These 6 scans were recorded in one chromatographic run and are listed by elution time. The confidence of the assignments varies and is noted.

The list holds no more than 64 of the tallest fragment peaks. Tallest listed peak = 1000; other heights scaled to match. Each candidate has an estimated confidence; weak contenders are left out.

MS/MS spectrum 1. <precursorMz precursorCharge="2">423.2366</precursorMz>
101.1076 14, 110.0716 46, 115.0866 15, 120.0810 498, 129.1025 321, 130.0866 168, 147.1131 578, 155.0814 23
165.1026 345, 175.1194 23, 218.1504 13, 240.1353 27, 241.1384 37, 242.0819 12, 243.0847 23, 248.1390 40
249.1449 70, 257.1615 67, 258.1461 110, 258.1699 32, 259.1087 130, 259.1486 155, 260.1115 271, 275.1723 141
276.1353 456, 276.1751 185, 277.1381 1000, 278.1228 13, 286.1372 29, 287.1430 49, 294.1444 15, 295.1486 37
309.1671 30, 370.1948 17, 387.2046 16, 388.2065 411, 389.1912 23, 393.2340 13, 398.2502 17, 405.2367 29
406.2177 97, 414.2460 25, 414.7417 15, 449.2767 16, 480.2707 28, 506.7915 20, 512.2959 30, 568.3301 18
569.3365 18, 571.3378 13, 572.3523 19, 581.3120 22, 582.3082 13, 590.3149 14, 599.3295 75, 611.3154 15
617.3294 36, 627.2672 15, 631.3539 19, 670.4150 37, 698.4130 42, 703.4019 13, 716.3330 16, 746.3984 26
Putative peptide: none found

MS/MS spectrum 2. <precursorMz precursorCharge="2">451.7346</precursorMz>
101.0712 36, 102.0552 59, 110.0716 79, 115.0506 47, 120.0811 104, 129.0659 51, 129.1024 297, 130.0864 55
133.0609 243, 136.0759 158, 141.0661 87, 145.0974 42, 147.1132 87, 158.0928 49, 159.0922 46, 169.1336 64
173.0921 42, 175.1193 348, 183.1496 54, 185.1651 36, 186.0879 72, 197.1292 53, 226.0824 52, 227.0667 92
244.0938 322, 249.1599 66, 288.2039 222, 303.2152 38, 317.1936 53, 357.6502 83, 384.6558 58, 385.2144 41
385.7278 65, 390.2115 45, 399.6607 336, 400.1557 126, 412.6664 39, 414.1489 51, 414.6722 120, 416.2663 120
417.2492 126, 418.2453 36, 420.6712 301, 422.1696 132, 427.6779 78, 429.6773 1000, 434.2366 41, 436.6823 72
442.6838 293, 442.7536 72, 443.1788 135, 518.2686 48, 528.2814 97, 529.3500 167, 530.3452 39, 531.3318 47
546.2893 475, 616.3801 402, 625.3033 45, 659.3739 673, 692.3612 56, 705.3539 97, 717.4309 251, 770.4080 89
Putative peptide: DQIEEIR
Confidence: 95%
Backbone bonds with an ion: 5 of 6
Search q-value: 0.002
Explained peaks: y(1) at 175.1193, y(2) at 288.2039, y(3) at 417.2492, y(4) at 546.2893, y(5) at 659.3739, b(2) at 244.0938, y(1)-17 at 158.0928, y(4)-18 at 528.2814, y(6)-17 at 770.4080, y(6)-18(2+) at 385.2144, b(2)-18 at 226.0824, b(2)-17 at 227.0667, imm. Q at 101.0712, imm. E at 102.0552

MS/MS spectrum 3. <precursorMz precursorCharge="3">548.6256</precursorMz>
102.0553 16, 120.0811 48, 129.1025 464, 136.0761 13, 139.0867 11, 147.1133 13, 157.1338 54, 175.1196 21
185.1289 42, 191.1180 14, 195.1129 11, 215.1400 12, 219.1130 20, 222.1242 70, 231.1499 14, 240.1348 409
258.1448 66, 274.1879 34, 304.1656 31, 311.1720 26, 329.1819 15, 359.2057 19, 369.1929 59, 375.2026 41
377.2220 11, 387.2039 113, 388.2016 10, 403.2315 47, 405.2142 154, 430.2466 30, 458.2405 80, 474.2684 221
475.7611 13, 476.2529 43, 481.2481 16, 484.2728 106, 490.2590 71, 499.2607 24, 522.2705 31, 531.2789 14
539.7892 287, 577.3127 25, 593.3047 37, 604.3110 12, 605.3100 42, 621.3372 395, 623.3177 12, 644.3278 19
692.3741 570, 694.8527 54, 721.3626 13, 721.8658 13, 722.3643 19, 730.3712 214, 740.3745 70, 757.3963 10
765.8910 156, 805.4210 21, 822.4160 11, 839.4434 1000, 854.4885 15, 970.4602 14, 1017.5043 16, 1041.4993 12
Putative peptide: no reliable match
Seems to contain ions of: EKFAFAERV/2 at m/z 548.79, with b(2) at 258.1448, y(2) at 274.1879, y(3) at 403.2315, b(3) at 405.2142, y(4) at 474.2684, b(4) at 476.2529, y(5) at 621.3372, b(5) at 623.3177, y(6) at 692.3741, y(7) at 839.4434

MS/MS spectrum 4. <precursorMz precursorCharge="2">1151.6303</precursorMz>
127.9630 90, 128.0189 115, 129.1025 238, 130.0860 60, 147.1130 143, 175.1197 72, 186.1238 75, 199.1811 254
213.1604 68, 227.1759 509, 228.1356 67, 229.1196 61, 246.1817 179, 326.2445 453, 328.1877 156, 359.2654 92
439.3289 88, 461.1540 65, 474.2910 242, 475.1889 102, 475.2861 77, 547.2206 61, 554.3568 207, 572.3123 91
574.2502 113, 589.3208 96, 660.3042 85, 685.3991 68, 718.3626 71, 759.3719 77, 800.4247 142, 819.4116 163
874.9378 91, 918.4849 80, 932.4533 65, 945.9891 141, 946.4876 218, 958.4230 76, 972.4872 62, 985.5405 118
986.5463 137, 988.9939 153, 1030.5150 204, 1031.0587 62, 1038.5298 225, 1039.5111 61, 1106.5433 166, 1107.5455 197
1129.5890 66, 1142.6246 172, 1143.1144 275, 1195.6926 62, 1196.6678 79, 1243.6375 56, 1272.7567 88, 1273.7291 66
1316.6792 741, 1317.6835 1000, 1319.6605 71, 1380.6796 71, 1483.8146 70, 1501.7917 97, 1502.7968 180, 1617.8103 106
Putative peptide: unknown

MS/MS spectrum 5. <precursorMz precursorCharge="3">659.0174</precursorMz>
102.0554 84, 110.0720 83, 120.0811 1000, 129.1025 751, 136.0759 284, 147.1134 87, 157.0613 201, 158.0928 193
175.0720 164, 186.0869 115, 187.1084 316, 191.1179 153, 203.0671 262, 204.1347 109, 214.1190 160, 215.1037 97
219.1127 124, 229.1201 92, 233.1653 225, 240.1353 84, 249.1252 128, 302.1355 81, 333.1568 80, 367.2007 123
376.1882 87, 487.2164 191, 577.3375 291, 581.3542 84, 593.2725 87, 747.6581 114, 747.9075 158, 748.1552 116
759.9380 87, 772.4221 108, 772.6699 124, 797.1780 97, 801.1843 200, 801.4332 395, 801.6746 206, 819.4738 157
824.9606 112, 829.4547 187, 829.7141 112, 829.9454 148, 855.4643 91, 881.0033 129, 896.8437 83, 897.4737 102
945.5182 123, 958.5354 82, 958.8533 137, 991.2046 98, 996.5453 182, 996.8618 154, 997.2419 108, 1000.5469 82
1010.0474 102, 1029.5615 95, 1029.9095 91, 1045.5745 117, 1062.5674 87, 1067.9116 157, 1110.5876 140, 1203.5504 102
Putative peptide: unassigned

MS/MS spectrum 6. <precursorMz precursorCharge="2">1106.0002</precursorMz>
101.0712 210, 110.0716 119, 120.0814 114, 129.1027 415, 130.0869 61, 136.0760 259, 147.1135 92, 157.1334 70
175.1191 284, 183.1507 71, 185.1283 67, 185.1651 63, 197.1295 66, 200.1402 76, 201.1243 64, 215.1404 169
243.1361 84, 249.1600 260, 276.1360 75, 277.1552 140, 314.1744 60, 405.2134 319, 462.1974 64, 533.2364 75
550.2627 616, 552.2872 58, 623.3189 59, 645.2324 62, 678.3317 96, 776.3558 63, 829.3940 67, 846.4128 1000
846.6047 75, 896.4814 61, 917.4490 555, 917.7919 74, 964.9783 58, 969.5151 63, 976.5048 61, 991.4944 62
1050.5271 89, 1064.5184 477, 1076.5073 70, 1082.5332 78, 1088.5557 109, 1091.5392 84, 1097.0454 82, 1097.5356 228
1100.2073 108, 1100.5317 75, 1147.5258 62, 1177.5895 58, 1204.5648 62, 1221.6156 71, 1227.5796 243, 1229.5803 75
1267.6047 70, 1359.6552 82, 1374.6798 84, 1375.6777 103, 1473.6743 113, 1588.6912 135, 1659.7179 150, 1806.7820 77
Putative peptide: no peptide assigned

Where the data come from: Species listed for the study: Nitratidesulfovibrio vulgaris str. Hildenborough and Methanococcus maripaludis S2. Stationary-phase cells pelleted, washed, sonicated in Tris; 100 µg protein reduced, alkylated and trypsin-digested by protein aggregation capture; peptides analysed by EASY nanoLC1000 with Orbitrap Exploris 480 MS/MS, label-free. Experimental condition: treatment: monoculture; material: whole cells; medium: CCMA medium, anaerobic, 37 °C; time: stationary phase. Proteolytic enzyme: trypsin. Fragmentation: HCD; instrument: Orbitrap Exploris 480.